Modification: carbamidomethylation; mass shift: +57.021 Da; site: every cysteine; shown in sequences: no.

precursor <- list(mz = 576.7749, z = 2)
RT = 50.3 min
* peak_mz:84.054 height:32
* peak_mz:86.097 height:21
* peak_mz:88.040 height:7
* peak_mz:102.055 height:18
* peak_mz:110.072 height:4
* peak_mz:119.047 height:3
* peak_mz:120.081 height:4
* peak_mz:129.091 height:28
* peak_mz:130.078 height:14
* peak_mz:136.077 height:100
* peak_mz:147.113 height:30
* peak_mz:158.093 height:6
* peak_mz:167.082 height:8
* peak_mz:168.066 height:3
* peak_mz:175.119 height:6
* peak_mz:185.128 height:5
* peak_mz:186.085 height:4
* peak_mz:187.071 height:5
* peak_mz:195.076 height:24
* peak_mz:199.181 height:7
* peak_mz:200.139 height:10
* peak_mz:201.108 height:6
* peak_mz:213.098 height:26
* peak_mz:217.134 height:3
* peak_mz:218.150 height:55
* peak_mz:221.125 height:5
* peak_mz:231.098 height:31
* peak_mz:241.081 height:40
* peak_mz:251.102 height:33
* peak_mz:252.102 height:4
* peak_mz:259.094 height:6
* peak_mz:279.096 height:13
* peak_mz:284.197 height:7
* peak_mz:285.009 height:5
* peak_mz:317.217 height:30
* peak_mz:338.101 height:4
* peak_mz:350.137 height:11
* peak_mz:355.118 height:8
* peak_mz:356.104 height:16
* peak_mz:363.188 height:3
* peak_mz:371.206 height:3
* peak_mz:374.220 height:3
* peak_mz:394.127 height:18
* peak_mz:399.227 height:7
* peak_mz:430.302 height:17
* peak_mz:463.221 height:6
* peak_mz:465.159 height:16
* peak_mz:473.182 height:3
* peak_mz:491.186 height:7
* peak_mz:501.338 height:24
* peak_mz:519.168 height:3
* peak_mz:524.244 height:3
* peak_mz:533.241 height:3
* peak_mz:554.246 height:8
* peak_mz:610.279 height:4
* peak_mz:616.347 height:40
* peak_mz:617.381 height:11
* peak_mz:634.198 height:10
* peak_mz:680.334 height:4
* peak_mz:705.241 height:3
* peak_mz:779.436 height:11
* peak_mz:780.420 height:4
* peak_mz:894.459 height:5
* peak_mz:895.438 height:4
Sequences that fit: {"EEDYDALVAK": "secure, 99%"}
Theoretical neutral mass: 1151.5346 Da
Bonds covered: 7 of 9
Protein: Asparagine--tRNA ligase (asnS, Q04JK7)
Marked peaks: 86.097 [imm L/I], 88.040 [imm D], 102.055 [a1], 136.077 [imm Y], 147.113 [y1], 185.128 [int(AL)], 187.071 [int(DA)], 200.139 [y2-H2O], 218.150 [y2], 231.098 [a2], 241.081 [b2-H2O], 251.102 [int(DY-CO)], 259.094 [b2], 279.096 [int(DY)], 284.197 [int(ALV)], 317.217 [y3], 350.137 [int(YDA)], 356.104 [b3-H2O], 394.127 [int(DYD)], 430.302 [y4], 463.221 [int(YDAL)], 465.159 [int(DYDA)], 501.338 [y5], 519.168 [b4-H2O], 634.198 [b5-H2O], 705.241 [b6-H2O], 779.436 [y7], 894.459 [y8]

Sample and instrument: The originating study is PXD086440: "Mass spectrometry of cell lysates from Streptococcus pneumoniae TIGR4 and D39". Organisms in this study: Streptococcus pneumoniae TIGR4 and Streptococcus pneumoniae D39. Experimental condition: strain: TIGR4; genotype: wild type; material: cell lysate; extract: size-exclusion fractions 4-5, >10 kDa, SDS-PAGE band. Proteins were digested with trypsin. The spectra were recorded on Q Exactive HF.